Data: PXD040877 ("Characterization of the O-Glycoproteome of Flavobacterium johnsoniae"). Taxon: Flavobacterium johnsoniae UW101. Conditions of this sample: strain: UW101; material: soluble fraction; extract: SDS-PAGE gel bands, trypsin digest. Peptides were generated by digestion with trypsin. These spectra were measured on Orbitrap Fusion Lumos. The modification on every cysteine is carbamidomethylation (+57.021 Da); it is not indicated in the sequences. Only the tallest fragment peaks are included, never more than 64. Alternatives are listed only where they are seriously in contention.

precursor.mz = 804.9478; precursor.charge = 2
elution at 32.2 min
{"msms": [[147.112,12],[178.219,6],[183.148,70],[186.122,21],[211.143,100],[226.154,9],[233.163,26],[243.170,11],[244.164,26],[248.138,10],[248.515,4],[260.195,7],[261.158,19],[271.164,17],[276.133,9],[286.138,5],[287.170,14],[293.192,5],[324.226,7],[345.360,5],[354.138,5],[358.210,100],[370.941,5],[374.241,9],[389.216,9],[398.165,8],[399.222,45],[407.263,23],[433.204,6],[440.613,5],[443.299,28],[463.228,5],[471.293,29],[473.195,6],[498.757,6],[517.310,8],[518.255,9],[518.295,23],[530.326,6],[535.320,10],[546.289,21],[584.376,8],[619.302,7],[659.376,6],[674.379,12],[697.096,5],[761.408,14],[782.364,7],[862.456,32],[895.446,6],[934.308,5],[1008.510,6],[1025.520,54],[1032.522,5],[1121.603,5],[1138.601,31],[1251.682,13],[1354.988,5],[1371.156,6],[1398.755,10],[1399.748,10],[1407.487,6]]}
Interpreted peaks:
ion	m/z
y1	147.112
a2	183.148
int(GK)	186.122
b2	211.143
y2-H2O	226.154
int(LF-CO)	233.163
y2	244.164
int(LF)	261.158
int(TGK)	287.170
b3	358.210
int(LFI)	374.241
a4	443.299
b4	471.293
y5	530.326
b5	584.376
y7	674.379
y8	761.408
y9	862.456
y10	1025.520
y11	1138.601
y12	1251.682
y13	1398.755
y13 M+1	1399.748
Best hit: PLFILYTSGSTGKPK (99%)
Modifications: none
Chemical formula: C76H121N17O21
Monoisotopic mass: 1607.8923 Da
Precursor mass error: -7.0 ppm
Matched intensity: 65%
Measured neutral mass: 1607.881 Da
Order not shown by the fragments: P1-L2, G9-S10, T11-K13